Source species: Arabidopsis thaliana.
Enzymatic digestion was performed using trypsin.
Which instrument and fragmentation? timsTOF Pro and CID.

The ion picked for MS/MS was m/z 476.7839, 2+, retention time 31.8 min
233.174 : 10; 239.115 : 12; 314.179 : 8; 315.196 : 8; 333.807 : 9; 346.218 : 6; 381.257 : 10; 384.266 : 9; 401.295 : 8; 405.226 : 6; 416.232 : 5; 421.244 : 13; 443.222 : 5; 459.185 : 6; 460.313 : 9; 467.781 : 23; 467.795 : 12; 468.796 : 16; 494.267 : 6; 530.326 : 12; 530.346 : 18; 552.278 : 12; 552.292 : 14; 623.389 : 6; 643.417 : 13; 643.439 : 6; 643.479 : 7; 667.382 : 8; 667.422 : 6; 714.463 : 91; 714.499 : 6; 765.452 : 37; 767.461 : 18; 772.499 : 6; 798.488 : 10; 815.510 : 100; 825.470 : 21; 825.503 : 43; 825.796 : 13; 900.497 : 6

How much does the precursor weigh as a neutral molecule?
951.553 Da, obtained as 2 × (m/z − 1.00728).

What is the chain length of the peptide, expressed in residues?
The peptide is 8 residues long.

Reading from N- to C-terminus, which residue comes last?
Arginine (R).

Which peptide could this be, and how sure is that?
HTALELLR
Conf.: 0.99
Other possibilities: none

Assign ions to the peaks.
- 239.115: b2
- 384.266: y3-NH3
- 401.295: y3
- 405.226: b4-H2O
- 467.781: p-H2O(2+)
- 530.326: y4
- 552.278: b5
- 643.417: y5
- 714.463: y6
- 798.488: y7-NH3
- 815.510: y7

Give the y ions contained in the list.
y3, y4, y5, y6 and y7.

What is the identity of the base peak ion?
The identity of the m/z 815.510 peak is y7: the last 7 residues (TALELLR), charge 1+.